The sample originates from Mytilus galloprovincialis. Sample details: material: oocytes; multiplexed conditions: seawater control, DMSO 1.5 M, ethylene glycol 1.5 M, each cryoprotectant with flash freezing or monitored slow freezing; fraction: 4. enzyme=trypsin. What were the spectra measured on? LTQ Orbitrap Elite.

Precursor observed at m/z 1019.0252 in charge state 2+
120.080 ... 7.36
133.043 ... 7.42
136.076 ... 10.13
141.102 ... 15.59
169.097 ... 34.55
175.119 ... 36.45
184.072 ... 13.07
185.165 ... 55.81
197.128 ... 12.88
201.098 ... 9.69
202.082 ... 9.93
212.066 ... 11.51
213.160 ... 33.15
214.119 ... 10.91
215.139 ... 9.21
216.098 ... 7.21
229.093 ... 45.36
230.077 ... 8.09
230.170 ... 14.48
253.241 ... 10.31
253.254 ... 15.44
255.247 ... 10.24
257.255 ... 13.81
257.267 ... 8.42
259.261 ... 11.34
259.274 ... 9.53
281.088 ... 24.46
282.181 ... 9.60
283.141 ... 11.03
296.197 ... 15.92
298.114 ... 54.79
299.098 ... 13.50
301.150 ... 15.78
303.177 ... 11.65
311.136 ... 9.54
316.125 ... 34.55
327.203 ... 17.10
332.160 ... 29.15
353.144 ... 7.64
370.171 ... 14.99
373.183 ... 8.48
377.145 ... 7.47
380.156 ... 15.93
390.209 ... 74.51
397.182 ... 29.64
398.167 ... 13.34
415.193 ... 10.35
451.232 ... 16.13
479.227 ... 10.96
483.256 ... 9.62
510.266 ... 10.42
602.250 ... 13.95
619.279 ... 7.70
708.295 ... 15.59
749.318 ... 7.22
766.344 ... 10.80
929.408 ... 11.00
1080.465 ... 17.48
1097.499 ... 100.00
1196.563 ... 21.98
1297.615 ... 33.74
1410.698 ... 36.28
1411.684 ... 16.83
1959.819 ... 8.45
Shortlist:
#1 LVNNSVITVPAYFNDSQR 99%
Elemental formula: C90H141N25O29; Monoisotopic mass: 2036.0327 Da; Error: +1.5 ppm; Share of listed intensity explained: 74%; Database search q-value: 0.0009; Order not shown by the fragments: L1-V2, N4-V6, P10-A11, N14-D15
Ion assignments: 175.12 -> y1 +R; 303.18 -> y2 +Q; 390.21 -> y3 +S; 619.28 -> y5 +ND; 766.34 -> y6 +F; 929.41 -> y7 +Y; 1097.50 -> y9 +PA; 1196.56 -> y10 +V; 1297.62 -> y11 +T; 1410.70 -> y12 +I; 213.16 -> b2 +LV; 327.20 -> b3 +N; 373.18 -> y3-NH3; 602.25 -> y5-NH3; 749.32 -> y6-NH3; 1080.47 -> y9-NH3; 510.27 -> b5-H2O; 185.17 -> a2; 141.10 -> internal PA-CO; 169.10 -> internal PA; 184.07 -> internal NS-H2O; 197.13 -> internal VP; 201.10 -> internal NN-CO; 202.08 -> internal NS; 214.12 -> internal VN; 215.14 -> internal IT; 216.10 -> internal SQ; 229.09 -> internal NN; 230.08 -> internal ND; 283.14 -> internal YF-CO; 298.11 -> internal NNS-H2O; 301.15 -> internal NSV; 311.14 -> internal YF; 316.13 -> internal NNS; 332.16 -> internal PAY; 377.15 -> internal FND; 415.19 -> internal VNNS; 479.23 -> internal PAYF; 708.30 -> internal PAYFND; 120.08 -> imm F; 136.08 -> imm Y